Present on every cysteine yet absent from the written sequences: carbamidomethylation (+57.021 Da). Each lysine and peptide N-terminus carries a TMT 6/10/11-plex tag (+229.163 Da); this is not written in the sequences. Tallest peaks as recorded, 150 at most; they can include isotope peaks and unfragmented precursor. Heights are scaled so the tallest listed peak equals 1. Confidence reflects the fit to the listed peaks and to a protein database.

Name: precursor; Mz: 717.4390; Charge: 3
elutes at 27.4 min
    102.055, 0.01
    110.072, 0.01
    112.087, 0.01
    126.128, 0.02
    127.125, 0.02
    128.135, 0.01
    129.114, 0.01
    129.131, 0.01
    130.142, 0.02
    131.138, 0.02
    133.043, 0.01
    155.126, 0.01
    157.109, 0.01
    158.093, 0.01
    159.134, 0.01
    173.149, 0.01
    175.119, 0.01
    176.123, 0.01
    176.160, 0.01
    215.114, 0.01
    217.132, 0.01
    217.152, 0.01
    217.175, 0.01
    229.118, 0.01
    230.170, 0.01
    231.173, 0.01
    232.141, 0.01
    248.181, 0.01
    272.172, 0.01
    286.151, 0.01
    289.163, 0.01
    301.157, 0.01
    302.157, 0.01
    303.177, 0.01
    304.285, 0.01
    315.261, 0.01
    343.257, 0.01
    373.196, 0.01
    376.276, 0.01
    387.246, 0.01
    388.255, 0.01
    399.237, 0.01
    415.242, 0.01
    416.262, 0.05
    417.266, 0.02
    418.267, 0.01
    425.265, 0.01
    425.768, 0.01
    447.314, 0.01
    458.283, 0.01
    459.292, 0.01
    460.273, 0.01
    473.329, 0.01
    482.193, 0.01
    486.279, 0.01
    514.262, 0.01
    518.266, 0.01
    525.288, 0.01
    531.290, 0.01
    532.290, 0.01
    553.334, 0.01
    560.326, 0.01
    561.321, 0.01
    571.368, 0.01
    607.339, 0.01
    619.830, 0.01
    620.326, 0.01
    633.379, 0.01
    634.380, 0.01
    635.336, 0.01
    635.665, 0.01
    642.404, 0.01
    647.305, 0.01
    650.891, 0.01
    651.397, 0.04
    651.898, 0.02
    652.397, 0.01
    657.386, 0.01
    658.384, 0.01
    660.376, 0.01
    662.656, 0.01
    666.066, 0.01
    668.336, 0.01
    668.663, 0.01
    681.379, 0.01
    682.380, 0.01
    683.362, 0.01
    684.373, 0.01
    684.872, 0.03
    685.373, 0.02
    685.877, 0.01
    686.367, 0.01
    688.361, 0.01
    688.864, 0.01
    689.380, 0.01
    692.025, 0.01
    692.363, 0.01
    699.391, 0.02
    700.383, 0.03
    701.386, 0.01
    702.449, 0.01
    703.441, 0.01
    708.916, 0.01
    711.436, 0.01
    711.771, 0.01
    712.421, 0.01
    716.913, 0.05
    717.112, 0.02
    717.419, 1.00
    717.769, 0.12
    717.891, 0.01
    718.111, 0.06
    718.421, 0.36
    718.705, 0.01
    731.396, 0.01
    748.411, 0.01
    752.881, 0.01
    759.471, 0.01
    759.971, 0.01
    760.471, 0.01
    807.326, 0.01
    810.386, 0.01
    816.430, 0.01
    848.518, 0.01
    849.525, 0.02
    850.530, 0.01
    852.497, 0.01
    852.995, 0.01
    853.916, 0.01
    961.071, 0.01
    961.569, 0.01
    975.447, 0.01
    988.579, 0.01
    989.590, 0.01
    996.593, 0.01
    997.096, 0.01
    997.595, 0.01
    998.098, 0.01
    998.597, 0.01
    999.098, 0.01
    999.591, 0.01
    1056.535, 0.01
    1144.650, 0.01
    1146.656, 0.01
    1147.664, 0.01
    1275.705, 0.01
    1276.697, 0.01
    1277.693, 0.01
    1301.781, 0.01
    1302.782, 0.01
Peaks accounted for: y1 +K 376.276 | y2 +A 447.314 | y4 +GE 633.379 | y5 +D 748.411 | y6++ +K 553.334 | y8 +PV 1301.781 | y8++ 651.397 | y9++ +D 708.916 | b3 +FKD 849.525 | b3++ 425.265 | b7++ 759.471 | b9++ +GE 852.497 | b3-H2O++ 416.262 | prec-H2O+++ 711.436 | E immonium 102.055 | tag ion 230.170 | tag reporter 126.128 | tag reporter 127.125 | tag reporter 128.135 | tag reporter 129.131 | tag reporter 130.142 | tag reporter 131.138 | tag ion iso1 231.173 | b3++ iso1 425.768 | y4 iso1 634.380 | y8++ iso1 651.898 | y8++ iso2 652.397 | prec-H2O+++ iso1 711.771 | b7++ iso1 759.971 | b7++ iso2 760.471 | b3 iso1 850.530 | b9++ iso1 852.995 | y8 iso1 1302.782
Leading candidate: FKDPVKDGEAK
Confidence in the match: very strong, 99%
Chemical formula: C87[13C]16H168N18[15N]4O26; Precursor error: +1.6 ppm; Intensity explained: 14%; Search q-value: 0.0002; From protein: V-type proton ATPase catalytic subunit A (Atp6v1a, A0A1W2Q641); Protein's organism: Rattus norvegicus; Precursor neutral mass: 2149.295 Da

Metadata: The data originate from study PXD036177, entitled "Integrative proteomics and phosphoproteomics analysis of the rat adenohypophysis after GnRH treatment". Taxon: Rattus norvegicus. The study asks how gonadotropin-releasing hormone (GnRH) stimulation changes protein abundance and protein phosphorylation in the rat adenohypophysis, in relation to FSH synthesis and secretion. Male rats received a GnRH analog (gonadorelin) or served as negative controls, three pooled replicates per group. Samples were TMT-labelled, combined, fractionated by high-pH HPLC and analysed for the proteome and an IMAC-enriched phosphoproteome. Digestion enzyme: trypsin. The peptide ions were fragmented by HCD; the mass spectrometer was Q Exactive HF.